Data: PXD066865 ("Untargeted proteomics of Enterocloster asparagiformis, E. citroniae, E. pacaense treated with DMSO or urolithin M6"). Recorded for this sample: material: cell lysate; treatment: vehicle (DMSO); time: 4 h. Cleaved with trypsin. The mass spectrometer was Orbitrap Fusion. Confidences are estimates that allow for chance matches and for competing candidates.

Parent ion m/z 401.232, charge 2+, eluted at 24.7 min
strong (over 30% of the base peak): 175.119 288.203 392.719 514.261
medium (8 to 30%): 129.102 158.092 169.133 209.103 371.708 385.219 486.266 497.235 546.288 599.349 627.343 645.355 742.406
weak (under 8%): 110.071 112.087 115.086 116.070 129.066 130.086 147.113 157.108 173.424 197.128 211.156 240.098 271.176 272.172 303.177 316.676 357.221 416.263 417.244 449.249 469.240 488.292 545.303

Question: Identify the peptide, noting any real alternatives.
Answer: QKGAEIR
Reliability: 98%

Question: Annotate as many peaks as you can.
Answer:
y2	288.203
b5	514.261
precursor-17^2	392.719
y1	175.119
a5	486.266
b4	385.219
b5-17	497.235
y1-17	158.092
b6	627.343
a6	599.349
y1-18	157.108
y3	417.244
y5	545.303
imm R-17	112.087
y2-17	271.176
a4	357.221
int(GA)	129.066

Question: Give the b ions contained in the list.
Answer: b4, b5 and b6.

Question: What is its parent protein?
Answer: Mu transposase C-terminal domain-containing protein (WMQ36_28930, A0ABV1DF86, Enterocloster hominis), residues 271 to 277.

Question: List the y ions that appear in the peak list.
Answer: y1, y2, y3 and y5.

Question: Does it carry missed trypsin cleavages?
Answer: Cleavage was missed after K2, for a total of 1.